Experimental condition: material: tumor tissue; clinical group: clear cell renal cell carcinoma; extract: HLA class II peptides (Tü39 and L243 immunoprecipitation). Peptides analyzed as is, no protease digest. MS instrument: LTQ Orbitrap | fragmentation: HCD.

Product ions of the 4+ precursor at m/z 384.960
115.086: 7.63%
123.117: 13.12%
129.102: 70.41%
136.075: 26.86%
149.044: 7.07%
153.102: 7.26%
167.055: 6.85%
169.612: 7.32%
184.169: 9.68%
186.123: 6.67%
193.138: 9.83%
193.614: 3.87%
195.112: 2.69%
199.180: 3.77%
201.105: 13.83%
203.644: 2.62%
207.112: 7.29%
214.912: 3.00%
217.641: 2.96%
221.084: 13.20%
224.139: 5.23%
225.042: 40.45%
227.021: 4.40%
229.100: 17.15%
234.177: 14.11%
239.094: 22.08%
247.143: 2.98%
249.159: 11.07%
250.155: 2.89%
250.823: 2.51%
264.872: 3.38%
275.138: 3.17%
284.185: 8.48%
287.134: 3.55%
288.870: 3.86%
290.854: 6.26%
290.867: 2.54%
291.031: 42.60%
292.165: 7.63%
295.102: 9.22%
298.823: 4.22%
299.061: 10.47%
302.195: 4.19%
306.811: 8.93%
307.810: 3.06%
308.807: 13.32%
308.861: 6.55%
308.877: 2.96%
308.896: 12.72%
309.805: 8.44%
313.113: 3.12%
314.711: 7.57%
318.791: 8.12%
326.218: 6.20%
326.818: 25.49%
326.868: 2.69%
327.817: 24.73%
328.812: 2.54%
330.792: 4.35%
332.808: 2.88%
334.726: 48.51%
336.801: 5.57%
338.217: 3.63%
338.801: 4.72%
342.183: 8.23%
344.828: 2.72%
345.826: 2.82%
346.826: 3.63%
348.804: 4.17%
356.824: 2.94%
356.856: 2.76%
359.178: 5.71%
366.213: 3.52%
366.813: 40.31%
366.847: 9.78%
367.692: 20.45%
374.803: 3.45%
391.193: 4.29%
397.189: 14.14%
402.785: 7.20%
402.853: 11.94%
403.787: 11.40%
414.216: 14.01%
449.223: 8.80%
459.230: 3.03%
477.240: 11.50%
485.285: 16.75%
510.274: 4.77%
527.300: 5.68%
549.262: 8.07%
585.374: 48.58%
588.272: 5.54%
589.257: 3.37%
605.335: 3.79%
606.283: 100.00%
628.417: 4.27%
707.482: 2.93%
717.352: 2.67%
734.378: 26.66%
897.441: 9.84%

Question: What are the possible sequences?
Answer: {"GKPMIIYKGGTSRE": 0.99}

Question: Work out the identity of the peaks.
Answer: {"immonium Y": 136.075, "b2": 186.123, "y5^2": 275.138, "y2-17": 287.134, "int. PMI": 342.183, "y7-17^2": 359.178, "y7^2": 367.692, "y3": 391.193, "b4-17": 397.189, "b4": 414.216, "y8^2": 449.223, "b5-17": 510.274, "b5": 527.300, "y5": 549.262, "y6-18": 588.272, "y6-17": 589.257, "y6": 606.283, "y7-17": 717.352, "y7": 734.378, "y8": 897.441}

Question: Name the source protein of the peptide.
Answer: Gelsolin (GSN, P06396), residues 541 to 554.

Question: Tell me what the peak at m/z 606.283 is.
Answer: The ion y6 accounts for m/z 606.283: the last 6 residues (GGTSRE), charge 1+.